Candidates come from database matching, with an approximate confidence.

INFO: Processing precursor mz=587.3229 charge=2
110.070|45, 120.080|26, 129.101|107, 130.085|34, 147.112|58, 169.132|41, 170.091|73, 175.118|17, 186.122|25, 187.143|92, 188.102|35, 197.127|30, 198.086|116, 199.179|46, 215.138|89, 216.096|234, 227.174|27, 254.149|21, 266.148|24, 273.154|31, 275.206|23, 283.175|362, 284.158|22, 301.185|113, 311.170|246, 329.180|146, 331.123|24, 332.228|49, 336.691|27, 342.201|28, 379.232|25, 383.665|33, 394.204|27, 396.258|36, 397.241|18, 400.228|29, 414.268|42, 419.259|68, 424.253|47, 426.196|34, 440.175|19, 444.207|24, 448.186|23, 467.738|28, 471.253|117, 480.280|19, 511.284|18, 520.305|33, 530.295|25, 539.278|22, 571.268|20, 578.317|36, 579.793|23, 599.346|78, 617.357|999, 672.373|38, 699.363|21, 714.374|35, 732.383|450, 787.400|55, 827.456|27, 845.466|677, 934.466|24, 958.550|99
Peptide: GGTILDPTSGKK, secure
Formula: C50H88N14O18; Calculated monoisotopic mass: 1172.6401 Da; Intensity explained: 77%; Bond coverage: 9 of 11; Order not shown by the fragments: G1-T3
Fragment matches:
110.070|45 <?>, 120.080|26 <?>, 129.101|107 <y1-H2O>, 130.085|34 <y1-NH3>, 147.112|58 <y1>, 169.132|41 <?>, 170.091|73 <?>, 175.118|17 <?>, 186.122|25 <internal-GK>, 187.143|92 <internal-TI-CO>, 188.102|35 <a3>, 197.127|30 <internal-TI-H2O>, 198.086|116 <b3-H2O>, 199.179|46 <internal-IL-CO>, 215.138|89 <internal-TI>, 216.096|234 <b3>, 227.174|27 <internal-IL>, 254.149|21 <?>, 266.148|24 <?>, 273.154|31 <internal-SGK>, 275.206|23 <y2>, 283.175|362 <?>, 284.158|22 <?>, 301.185|113 <a4>, 311.170|246 <b4-H2O>, 329.180|146 <b4>, 331.123|24 <?>, 332.228|49 <y3>, 336.691|27 <?>, 342.201|28 <internal-ILD>, 379.232|25 <?>, 383.665|33 <?>, 394.204|27 <?>, 396.258|36 <?>, 397.241|18 <?>, 400.228|29 <?>, 414.268|42 <?>, 419.259|68 <y4>, 424.253|47 <b5-H2O>, 426.196|34 <?>, 440.175|19 <?>, 444.207|24 <?>, 448.186|23 <?>, 467.738|28 <?>, 471.253|117 <internal-PTSGK>, 480.280|19 <?>, 511.284|18 <?>, 520.305|33 <y5>, 530.295|25 <?>, 539.278|22 <b6-H2O>, 571.268|20 <?>, 578.317|36 <prec-H2O++>, 579.793|23 <?>, 599.346|78 <y6-H2O>, 617.357|999 <y6>, 672.373|38 <?>, 699.363|21 <?>, 714.374|35 <y7-H2O>, 732.383|450 <y7>, 787.400|55 <?>, 827.456|27 <y8-H2O>, 845.466|677 <y8>, 934.466|24 <?>, 958.550|99 <y9>

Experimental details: This sample is of Flavobacterium johnsoniae UW101 origin. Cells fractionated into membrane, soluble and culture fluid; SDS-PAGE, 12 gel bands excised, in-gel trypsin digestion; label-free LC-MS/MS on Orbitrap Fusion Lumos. Recorded for this sample: strain: UW101; material: soluble fraction; extract: SDS-PAGE gel bands, trypsin digest. Proteins were subjected to digestion with trypsin. Instrument of acquisition: Orbitrap Fusion Lumos.